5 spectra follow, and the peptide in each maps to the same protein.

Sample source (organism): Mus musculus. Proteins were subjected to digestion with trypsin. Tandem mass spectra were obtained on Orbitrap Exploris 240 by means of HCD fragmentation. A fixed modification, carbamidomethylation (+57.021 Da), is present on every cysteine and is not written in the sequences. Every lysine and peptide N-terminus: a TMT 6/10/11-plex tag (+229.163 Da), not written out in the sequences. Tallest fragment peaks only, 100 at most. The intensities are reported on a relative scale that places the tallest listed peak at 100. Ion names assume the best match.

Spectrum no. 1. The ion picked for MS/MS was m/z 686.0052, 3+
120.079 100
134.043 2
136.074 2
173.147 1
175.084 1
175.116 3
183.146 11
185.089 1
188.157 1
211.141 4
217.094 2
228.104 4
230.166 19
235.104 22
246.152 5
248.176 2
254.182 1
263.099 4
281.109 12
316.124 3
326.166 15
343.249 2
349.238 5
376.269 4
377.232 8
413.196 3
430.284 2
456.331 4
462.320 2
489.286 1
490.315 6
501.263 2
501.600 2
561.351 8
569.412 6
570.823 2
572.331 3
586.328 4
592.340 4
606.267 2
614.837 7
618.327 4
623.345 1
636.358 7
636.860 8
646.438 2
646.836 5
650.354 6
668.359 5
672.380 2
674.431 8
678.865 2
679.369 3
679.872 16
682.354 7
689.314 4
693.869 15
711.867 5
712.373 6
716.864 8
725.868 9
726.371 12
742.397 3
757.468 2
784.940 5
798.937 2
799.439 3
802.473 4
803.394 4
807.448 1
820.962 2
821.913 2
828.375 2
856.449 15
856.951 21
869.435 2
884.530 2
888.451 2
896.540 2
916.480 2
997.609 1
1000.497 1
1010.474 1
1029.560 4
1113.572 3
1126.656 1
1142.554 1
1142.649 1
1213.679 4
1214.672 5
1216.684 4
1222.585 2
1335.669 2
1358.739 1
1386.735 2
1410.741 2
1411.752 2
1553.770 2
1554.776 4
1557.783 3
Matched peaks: imm. F at 120.079, y1 at 134.043, tag ion at 230.166, y2-H2O at 263.099, y2 at 281.109, PLD internal at 326.166, a1 at 349.238, b1 at 377.232, SPLD internal at 413.196, a2 at 462.320, b6^2 at 489.286, b2 at 490.315, b3 at 561.351, y5 at 606.267, b8^2 at 618.327, a4 at 646.438, b9^2 at 646.836, b4 at 674.431, b10^2 at 682.354, b11-H2O^2 at 716.864, b11^2 at 725.868, b11^2 isotope at 726.371, b5-CH4SO at 757.468, b14^2 at 888.451, b11-CH4SO at 1386.735
Candidate sequences:
1) FLALM[Oxidation]REEGASPLDFD | 99%

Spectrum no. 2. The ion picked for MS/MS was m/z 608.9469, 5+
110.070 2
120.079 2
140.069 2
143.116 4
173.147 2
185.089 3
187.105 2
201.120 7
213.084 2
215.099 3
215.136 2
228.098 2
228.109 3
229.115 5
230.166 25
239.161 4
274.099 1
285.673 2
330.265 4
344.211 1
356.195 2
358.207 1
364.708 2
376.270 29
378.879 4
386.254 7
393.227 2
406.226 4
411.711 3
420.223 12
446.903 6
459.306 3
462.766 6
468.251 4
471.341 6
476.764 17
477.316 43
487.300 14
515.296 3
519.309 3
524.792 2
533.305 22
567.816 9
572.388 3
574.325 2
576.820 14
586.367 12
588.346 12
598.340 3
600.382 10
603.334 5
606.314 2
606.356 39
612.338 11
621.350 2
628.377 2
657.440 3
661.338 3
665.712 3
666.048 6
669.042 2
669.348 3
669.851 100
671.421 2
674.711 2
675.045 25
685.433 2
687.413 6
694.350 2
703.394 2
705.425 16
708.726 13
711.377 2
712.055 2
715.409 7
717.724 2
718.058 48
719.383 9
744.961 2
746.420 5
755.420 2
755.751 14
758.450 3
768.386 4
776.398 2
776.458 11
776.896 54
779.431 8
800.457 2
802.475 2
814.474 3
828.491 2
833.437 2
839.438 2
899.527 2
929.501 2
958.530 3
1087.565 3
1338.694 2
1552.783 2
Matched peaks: imm. H at 110.070, DV-CO internal at 187.105, LS internal at 201.120, DV internal at 215.099, DI internal at 229.115, tag ion at 230.166, y2^2 at 239.161, SAD internal at 274.099, y4-H2O^2 at 344.211, b4^2 at 356.195, y1 at 376.270, b5-NH3^2 at 411.711, b5^2 at 420.223, b10^3 at 446.903, y2-H2O at 459.306, b6-NH3^2 at 468.251, IK internal at 471.341, b6^2 at 476.764, y2 at 477.316, KE internal at 487.300, b7-NH3^2 at 524.792, b7^2 at 533.305, b8-H2O^2 at 567.816, b3 at 574.325, b8^2 at 576.820, DIK internal at 586.367, y3-H2O at 588.346, IKE internal at 600.382, b9-H2O^2 at 603.334, y3 at 606.356, b9^2 at 612.338, b10-NH3^2 at 661.338, b10^2 at 669.851, KELA internal at 671.421, b14^3 at 675.045, VDIK internal at 685.433, y4-H2O at 687.413, b4-NH3 at 694.350, y4 at 705.425, b4 at 711.377, DIKE internal at 715.409, b15^3 at 718.058, b11^2 at 719.383, y9^2 at 744.961, b16^3 at 755.751, y5-H2O at 758.450, b12-NH3^2 at 768.386, y5 at 776.458, b12^2 at 776.896, b17^3 at 779.431, y10^2 at 802.475, b13^2 at 833.437, b5 at 839.438, b10 at 1338.694, b12 at 1552.783
Candidate sequences:
1) MRGHQLLSADVDIKELAVETK | 99%

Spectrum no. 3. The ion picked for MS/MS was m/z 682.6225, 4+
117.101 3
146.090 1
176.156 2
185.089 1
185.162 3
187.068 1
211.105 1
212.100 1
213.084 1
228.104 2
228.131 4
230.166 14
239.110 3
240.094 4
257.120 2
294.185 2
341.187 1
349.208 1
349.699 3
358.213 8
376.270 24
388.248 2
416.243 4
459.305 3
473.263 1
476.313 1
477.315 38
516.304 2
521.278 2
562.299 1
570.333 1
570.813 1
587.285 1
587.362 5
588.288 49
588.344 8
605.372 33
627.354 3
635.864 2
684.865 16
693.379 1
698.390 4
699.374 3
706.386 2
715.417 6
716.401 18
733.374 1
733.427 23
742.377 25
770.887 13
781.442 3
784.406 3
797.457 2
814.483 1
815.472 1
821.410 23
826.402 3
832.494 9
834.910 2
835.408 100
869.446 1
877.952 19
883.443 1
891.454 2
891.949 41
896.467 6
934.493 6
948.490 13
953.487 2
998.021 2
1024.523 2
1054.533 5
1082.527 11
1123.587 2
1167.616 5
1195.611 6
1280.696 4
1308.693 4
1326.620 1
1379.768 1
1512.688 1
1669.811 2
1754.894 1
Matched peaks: DP-CO internal at 185.089, GE internal at 187.068, DP internal at 213.084, VQ internal at 228.131, tag ion at 230.166, QQ internal at 257.120, y3-H2O^2 at 294.185, y4-H2O^2 at 358.213, y1 at 376.270, a1 at 388.248, b1 at 416.243, y2-H2O at 459.305, b2 at 473.263, y2 at 477.315, b7^2 at 521.278, b8-NH3^2 at 562.299, b8^2 at 570.813, y3-H2O at 587.362, b3 at 588.288, y3-NH3 at 588.344, y3 at 605.372, b9^2 at 627.354, b10^2 at 684.865, y4-H2O at 715.417, y4-NH3 at 716.401, b11-H2O^2 at 733.374, y4 at 733.427, b11^2 at 742.377, b12^2 at 770.887, b5 at 784.406, y5-H2O at 814.483, y5-NH3 at 815.472, b13-H2O^2 at 826.402, y5 at 832.494, b13^2 at 835.408, b14-NH3^2 at 883.443, b14^2 at 891.949, b15^2 at 948.490, b16^2 at 998.021, b7-NH3 at 1024.523, b8-NH3 at 1123.587, b13 at 1669.811
Candidate sequences:
1) WGDPVTRVLDDGELLVQQTK | 99%

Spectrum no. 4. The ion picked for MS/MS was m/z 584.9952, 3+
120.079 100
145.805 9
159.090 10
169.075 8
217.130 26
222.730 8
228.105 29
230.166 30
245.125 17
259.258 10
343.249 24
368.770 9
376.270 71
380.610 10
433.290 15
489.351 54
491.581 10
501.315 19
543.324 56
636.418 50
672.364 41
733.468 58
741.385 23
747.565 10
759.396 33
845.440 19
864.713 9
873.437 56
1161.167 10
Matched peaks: imm. F at 120.079, FP-CO internal at 217.130, tag ion at 230.166, FP internal at 245.125, b1 at 343.249, y1 at 376.270, y2 at 489.351, b3 at 543.324, y3 at 636.418, b4 at 672.364, y4 at 733.468, b5-H2O at 741.385, b5 at 759.396, a6 at 845.440, b6 at 873.437
Candidate sequences:
1) IAEESNFPFIK | 99%

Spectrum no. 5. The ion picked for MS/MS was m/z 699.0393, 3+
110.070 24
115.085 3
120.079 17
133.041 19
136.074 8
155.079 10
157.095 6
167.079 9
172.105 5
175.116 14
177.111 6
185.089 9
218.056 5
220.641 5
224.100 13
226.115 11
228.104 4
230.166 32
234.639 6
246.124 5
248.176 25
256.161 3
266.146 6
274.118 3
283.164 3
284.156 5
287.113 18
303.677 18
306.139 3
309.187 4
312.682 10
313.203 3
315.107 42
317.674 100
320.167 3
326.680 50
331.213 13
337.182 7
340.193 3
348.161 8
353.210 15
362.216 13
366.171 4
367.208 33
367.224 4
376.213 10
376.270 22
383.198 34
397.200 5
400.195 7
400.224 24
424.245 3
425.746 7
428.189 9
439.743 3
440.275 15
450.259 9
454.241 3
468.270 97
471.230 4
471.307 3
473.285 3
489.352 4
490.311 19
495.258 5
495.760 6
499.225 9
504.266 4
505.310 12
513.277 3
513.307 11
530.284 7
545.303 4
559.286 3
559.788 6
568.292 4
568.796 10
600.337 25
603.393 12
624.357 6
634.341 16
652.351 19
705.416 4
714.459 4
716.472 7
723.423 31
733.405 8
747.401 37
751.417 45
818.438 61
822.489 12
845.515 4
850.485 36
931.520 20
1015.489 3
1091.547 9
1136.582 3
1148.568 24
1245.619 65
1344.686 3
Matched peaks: imm. H at 110.070, imm. F at 120.079, imm. C(cam) at 133.041, PG internal at 155.079, PS-CO internal at 157.095, PS-H2O internal at 167.079, y1 at 175.116, PS internal at 185.089, GC internal at 218.056, PQ internal at 226.115, tag ion at 230.166, b2^2 at 234.639, CI-CO internal at 246.124, PSV-H2O internal at 266.146, CI internal at 274.118, b3^2 at 283.164, PSV internal at 284.156, AFS internal at 306.139, PGC internal at 315.107, b4-H2O^2 at 317.674, b4^2 at 326.680, b1 at 331.213, VVPG internal at 353.210, b5-H2O^2 at 367.208, b5^2 at 376.213, y3-NH3 at 383.198, y3 at 400.224, b6^2 at 425.746, PGCI internal at 428.189, a2 at 440.275, b2-H2O at 450.259, b2 at 468.270, PGCIA internal at 499.225, y4 at 513.307, y5 at 600.337, a4 at 624.357, b4-H2O at 634.341, b4 at 652.351, a5 at 723.423, b5-H2O at 733.405, y6 at 747.401, b5 at 751.417, y7 at 818.438, a6 at 822.489, b6 at 850.485, y8 at 931.520, y9 at 1091.547, y10 at 1148.568, y11 at 1245.619, y12 at 1344.686
Candidate sequences:
1) THPSVVPGCIAFSLPQR | 99%

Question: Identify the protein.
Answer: Vesicle-fusing ATPase (Nsf, P46460).

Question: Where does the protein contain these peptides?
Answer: THPSVVPGCIAFSLPQR (51-67), MRGHQLLSADVDIKELAVETK (414-434), WGDPVTRVLDDGELLVQQTK (510-529), IAEESNFPFIK (556-566), FLALMREEGASPLDFD (729-744).

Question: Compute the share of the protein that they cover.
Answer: 85 out of 744 residues (11%).